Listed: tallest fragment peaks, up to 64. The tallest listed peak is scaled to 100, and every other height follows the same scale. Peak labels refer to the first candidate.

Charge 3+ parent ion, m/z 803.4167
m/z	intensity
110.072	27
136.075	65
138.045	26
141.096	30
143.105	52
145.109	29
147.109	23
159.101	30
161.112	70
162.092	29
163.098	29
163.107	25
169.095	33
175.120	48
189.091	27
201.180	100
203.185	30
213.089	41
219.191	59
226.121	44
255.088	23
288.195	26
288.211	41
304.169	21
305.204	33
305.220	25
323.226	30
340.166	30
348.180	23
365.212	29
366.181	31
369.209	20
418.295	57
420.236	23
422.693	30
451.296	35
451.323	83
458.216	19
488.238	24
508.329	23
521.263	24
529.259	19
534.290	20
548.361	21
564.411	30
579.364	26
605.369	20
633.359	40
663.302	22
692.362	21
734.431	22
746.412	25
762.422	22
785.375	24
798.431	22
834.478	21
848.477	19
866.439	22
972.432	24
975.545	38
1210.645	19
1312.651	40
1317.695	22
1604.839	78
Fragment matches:
- y1, 175.12
- y5, 521.26
- y7, 785.38
- y11, 1210.65
- b3, 458.22
- b6++, 422.69
- b7, 972.43
- b10, 1312.65
- y8-H2O, 866.44
- imm Y, 136.08
Best hit: WDRRDDQILNVLVTYTASSR
Match probability: 0.80
Precursor neutral mass: 2407.228 Da

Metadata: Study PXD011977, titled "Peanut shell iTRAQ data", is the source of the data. The sample comes from Arachis hypogaea. Sample details: run type: fraction series; material: shell; extract: high-pH reversed-phase peptide fraction; itraq channels: mixed treatment conditions. The sample was digested using trypsin. Measurements were performed with TripleTOF 5600 as the instrument.